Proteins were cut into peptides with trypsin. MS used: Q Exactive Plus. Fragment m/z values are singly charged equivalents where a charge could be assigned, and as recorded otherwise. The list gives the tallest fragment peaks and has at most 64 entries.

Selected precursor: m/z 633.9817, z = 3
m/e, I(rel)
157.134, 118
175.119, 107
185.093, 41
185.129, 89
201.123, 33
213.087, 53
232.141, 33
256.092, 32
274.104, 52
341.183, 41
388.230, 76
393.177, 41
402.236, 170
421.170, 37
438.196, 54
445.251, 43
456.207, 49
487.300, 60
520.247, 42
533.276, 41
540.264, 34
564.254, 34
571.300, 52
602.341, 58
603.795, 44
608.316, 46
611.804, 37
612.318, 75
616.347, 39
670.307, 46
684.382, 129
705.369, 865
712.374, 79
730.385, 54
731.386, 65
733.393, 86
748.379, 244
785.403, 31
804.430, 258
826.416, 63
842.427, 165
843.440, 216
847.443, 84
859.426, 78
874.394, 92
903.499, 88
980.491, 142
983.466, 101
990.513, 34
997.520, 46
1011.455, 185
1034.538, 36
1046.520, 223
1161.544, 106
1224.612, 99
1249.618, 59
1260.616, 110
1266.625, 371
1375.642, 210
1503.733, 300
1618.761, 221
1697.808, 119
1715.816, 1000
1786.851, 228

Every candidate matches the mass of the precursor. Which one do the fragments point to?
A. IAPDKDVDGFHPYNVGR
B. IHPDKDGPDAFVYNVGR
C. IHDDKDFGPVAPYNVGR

The answer is A, IAPDKDVDGFHPYNVGR. Number of matched b and y ions: 15 for A, 6 for B and 6 for C.

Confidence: near certain
Fragment annotation:
175.119: y1
232.141: y2
445.251: y4
608.316: y5
705.369: y6
842.427: y7
1046.520: y9
1161.544: y10
1260.616: y11
1375.642: y12
1503.733: y13
1618.761: y14
540.264: y14+++
1715.816: y15
1786.851: y16
185.129: b2
1697.808: y15-H2O
157.134: a2
185.093: int. PD-CO
213.087: int. PD
341.183: int. PDK
456.207: int. PDKD
670.307: int. PDKDVD